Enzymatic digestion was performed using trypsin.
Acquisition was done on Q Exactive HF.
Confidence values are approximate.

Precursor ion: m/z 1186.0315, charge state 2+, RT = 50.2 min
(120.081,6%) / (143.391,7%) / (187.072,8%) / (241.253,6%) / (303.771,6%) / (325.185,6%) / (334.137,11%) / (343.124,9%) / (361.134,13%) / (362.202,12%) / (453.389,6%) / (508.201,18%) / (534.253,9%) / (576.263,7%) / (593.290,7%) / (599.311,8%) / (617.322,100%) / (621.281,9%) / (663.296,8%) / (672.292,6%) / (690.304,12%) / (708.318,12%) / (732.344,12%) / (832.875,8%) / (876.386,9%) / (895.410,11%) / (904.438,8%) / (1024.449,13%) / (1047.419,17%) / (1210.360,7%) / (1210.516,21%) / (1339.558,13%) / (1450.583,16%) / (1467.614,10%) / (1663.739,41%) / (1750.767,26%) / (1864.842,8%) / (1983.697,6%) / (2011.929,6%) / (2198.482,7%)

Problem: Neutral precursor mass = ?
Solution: The neutral mass is 2370.048 Da, from (m/z − 1.00728) × 2.

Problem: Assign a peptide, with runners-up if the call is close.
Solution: SSGEFLSPVQEGEEYDPSANTK
Certainty: high, 99%

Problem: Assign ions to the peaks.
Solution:
120.081 → imm(F)
187.072 → internal GE
325.185 → internal PVQ
334.137 → internal GEF
343.124 → b(4)-18
361.134 → b(4)
362.202 → y(3)
508.201 → b(5)
593.290 → a(6)
599.311 → y(6)-18
617.322 → y(6)
621.281 → b(6)
690.304 → b(7)-18
708.318 → b(7)
732.344 → y(7)
895.410 → y(8)
904.438 → b(9)
1024.449 → y(9)
1210.516 → y(11)
1339.558 → y(12)
1450.583 → y(13)-17
1467.614 → y(13)
1663.739 → y(15)
1750.767 → y(16)

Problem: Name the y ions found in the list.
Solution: y3, y6, y7, y8, y9, y11, y12, y13, y15 and y16.

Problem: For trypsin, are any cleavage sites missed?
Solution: No, none.

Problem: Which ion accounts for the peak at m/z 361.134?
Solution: m/z 361.134 is labelled b(4), which refers to the first 4 residues (SSGE), charge 1+.

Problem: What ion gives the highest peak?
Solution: m/z 617.322: y(6), the last 6 residues (PSANTK), charge 1+.